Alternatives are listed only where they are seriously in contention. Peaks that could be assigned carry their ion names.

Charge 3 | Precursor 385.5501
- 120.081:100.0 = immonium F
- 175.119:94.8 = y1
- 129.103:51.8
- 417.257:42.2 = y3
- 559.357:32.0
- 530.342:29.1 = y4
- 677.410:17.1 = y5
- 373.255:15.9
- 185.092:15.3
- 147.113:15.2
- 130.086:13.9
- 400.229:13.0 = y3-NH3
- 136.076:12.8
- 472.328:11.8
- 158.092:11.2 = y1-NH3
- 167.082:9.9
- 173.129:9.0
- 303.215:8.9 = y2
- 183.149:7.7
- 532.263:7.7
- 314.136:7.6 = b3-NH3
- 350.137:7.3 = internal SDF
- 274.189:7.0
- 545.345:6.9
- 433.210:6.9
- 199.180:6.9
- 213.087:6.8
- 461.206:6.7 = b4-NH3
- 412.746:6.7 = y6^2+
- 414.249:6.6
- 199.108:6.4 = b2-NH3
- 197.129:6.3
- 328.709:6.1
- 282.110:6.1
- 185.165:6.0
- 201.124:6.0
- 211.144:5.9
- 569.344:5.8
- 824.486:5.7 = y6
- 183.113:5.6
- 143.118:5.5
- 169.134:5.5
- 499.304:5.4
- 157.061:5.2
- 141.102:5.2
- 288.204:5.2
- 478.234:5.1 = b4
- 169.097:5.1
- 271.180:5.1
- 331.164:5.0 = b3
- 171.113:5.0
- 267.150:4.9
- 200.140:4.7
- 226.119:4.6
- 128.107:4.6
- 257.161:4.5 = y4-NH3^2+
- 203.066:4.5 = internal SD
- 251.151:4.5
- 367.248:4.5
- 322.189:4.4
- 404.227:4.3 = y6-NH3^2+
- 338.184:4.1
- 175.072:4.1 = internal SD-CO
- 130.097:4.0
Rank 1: KSDFFINKR, probability 0.99
Chemical formula: C53H83N15O14; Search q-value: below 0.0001; Species: Homo sapiens

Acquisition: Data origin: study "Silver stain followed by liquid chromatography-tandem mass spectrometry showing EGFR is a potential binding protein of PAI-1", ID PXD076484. The sample was sourced from Homo sapiens. Sample details: strain: Panc-1; material: pancreatic ductal adenocarcinoma cells; treatment: pull-down with bait Flag-PAI-1; extract: anti-Flag immunoprecipitate. Proteins were cut into peptides with trypsin. Mass spectrometer Q Exactive Plus, fragmentation HCD.